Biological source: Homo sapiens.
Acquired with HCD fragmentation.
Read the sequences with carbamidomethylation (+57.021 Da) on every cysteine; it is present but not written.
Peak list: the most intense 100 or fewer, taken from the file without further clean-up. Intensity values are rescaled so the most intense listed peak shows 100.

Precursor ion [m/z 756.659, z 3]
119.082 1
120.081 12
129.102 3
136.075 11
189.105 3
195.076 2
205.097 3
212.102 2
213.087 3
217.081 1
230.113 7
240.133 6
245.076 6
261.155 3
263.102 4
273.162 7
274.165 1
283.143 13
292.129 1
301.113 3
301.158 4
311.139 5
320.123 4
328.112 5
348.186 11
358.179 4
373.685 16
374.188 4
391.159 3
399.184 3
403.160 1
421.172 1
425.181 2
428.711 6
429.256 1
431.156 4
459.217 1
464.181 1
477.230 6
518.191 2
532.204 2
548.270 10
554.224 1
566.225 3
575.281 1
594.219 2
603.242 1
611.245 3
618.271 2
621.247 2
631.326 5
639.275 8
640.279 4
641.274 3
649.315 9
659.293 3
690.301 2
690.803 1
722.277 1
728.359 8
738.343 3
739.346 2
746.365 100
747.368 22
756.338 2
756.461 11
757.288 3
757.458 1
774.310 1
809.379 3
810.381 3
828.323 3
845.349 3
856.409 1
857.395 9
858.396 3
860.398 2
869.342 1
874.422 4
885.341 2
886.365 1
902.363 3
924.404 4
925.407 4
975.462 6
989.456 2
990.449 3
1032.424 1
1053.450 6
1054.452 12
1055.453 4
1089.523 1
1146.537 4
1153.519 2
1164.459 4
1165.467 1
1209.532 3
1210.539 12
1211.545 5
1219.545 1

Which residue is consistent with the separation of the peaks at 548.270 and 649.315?
Measured gap 101.045 versus residue mass 101.048: a match to threonine (T).

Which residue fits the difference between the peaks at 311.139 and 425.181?
gap=114.042; residue=asparagine (N); residue mass=114.043

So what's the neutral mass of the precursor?
The calculation (m/z − 1.00728) × 3 returns 2266.955 Da.

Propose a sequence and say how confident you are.
* YFNGEYAGFDETQPTAESGGK (confident, 99%)

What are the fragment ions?
261.155,y3
348.186,y4
477.230,y5
548.270,y6
649.315,y7
746.365,y8
373.685,y8++
874.422,y9
975.462,y10
1219.545,y12
311.139,b2
425.181,b3
611.245,b5
774.310,b6
845.349,b7
902.363,b8
1164.459,b10
129.102,y1-H2O
459.217,y5-H2O
230.113,y5-H2O++
728.359,y8-H2O
856.409,y9-H2O
857.395,y9-NH3
428.711,y9-H2O++
594.219,b5-NH3
828.323,b7-NH3
885.341,b8-NH3
1032.424,b9-NH3
283.143,a2
205.097,GF internal
217.081,ES internal
245.076,DE internal
263.102,FD internal
292.129,YAG internal
301.113,NGE internal
320.123,GFD internal
391.159,AGFD internal
399.184,PTAE internal
421.172,GEYA internal
120.081,imm(F)
136.075,imm(Y)
374.188,y8++ isotope
747.368,y8 isotope
858.396,y9-NH3 isotope
1165.467,b10 isotope

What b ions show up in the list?
b2, b3, b5, b6, b7, b8 and b10.

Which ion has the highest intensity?
The ion y8 gives the peak at m/z 746.365; it corresponds to the last 8 residues (PTAESGGK), charge 1+.